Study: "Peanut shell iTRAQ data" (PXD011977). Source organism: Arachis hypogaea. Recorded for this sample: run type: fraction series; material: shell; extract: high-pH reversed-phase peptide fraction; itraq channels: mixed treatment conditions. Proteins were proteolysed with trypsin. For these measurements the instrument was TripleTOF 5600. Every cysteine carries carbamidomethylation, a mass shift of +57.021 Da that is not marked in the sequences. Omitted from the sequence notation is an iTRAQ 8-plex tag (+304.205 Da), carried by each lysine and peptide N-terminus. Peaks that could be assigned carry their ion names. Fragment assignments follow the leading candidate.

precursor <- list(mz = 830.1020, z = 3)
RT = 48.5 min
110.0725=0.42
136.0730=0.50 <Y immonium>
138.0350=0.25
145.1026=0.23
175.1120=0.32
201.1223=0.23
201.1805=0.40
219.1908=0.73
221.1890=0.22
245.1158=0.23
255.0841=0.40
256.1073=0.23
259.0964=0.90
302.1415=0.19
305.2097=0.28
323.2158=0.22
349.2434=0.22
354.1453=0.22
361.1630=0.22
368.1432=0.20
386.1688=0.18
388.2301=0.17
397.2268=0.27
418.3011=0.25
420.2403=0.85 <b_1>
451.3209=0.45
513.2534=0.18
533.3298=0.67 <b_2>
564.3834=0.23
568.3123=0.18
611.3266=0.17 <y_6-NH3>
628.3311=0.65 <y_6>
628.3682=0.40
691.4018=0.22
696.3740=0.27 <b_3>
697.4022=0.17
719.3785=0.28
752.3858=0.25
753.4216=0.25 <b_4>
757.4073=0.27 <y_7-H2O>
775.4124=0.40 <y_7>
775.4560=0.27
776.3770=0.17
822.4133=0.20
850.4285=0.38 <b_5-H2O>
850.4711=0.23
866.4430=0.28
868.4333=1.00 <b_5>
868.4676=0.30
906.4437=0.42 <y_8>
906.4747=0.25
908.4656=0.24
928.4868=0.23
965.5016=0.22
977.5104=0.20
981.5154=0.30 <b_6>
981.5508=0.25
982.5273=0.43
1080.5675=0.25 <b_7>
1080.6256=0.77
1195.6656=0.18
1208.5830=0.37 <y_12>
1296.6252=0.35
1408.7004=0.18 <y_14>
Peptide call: DLYGN[Deamidated]IVLSGGSTMFPGIADR (confident)
Chemical formula: C103[13C]7H174N27[15N]O35S | Error: +8.8 ppm | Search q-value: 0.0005 | Precursor neutral mass: 2487.284 Da